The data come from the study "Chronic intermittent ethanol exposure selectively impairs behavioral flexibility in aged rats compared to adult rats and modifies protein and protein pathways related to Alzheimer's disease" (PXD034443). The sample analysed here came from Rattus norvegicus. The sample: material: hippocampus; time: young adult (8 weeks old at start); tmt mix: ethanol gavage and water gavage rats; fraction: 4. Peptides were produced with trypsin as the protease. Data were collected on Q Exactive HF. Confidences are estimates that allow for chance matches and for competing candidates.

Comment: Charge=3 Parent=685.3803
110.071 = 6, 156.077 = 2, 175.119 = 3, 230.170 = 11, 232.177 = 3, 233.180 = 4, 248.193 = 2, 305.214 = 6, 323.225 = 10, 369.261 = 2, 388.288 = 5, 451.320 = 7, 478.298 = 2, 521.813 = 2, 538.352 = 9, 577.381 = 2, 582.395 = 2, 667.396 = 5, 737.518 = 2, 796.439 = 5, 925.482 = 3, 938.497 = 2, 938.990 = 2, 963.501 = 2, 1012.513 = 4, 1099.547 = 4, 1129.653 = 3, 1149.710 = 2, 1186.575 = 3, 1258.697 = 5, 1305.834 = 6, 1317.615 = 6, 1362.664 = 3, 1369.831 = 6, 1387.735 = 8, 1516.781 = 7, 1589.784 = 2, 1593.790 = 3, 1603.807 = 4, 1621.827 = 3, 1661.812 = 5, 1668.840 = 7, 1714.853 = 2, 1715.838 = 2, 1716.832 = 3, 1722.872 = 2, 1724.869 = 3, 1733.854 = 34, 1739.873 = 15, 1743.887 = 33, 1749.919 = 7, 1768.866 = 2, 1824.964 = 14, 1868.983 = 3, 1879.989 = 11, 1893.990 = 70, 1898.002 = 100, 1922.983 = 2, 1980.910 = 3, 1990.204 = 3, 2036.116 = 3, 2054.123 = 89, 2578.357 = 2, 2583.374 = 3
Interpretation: [+304.2071]-K[+304.2071]MSSSEEESK[+304.2071], 90%
Theoretical neutral mass: 2053.1183 Da
Bond coverage: 9 of 9
From protein: Tyrosine--tRNA ligase, cytoplasmic (Yars1, Q4KM49)
Position in protein: 222-231
Protein's organism: Rattus norvegicus
Precursor neutral mass: 2053.119 Da
Cleavage: one end was not made by the enzyme
Residues whose order the peaks leave open: none
Peak labels: tag ion (305.214) | b1++ (369.261) | y1 (451.320) | b3++ (478.298) | b4++ (521.813) | y2 (538.352) | y3 (667.396) | b1 (737.518) | y4 (796.439) | y5 (925.482) | y6 (1012.513) | y7 (1099.547) | b5 (1129.653) | y8 (1186.575) | b6 (1258.697) | y9 (1317.615) | b7 (1387.735) | b8 (1516.781) | b9 (1603.807) | prec (2054.123)